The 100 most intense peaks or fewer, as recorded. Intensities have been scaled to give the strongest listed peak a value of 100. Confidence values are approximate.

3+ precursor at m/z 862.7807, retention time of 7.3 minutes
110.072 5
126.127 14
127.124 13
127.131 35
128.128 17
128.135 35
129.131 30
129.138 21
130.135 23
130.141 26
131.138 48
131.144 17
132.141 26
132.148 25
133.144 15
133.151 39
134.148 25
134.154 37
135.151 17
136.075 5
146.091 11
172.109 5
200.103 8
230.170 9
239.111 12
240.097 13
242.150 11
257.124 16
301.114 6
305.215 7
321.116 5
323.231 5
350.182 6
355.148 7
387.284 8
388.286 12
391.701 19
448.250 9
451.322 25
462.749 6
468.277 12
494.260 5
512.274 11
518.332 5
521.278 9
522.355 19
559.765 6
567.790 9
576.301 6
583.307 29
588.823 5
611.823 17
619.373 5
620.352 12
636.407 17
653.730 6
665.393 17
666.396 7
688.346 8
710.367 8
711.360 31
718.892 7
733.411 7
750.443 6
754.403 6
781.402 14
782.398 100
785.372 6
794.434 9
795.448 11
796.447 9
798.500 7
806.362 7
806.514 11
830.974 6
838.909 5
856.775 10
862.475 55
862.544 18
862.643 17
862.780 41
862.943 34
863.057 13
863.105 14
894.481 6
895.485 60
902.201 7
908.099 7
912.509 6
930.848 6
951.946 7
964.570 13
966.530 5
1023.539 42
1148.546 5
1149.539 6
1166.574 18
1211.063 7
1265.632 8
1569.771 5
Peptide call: (+304.21)-YDQALQQAVVDDDANNAK(+304.21) (prob. 0.99)
Elemental formula: C98[13C]14H178N26[15N]4O39
Cleavages seen: 12 of 17
From protein: CD81 antigen (CD81, P60033)
Protein's organism: Homo sapiens
Specificity: one end was not made by the enzyme
Peak annotations: 126.13 = tag reporter; 127.12 = tag reporter; 127.13 = tag reporter; 128.13 = tag reporter; 128.14 = tag reporter; 129.13 = tag reporter; 129.14 = tag reporter; 130.14 = tag reporter; 130.14 = tag reporter; 131.14 = tag reporter; 131.14 = tag reporter; 132.14 = tag reporter; 132.15 = tag reporter; 133.14 = tag reporter; 133.15 = tag reporter; 134.15 = tag reporter; 134.15 = tag reporter; 135.15 = tag reporter; 136.08 = immonium Y; 172.11 = internal QA-CO; 200.10 = internal QA; 242.15 = internal LQ; 257.12 = internal QQ; 301.11 = internal DAN; 305.22 = cleaved tag; 451.32 = y(1); 468.28 = b(1); 522.36 = y(2); 583.31 = b(2); 619.37 = y(3)-NH3; 636.41 = y(3); 711.36 = b(3); 733.41 = y(4)-NH3; 750.44 = y(4); 754.40 = a(4); 782.40 = b(4); 856.78 = precursor-H2O^3; 862.78 = precursor^3; 895.49 = b(5); 1023.54 = b(6); 1148.55 = y(8)-H2O; 1149.54 = y(8)-NH3; 1166.57 = y(8); 1265.63 = y(9)

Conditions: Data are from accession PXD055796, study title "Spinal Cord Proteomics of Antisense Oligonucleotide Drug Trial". Species: Homo sapiens. Sample conditions: run type: fraction series; material: spinal cord tissue; extract: high-pH reversed-phase peptide fraction; fraction: 54. The enzyme used for digestion was trypsin. These are HCD spectra acquired on Orbitrap Astral.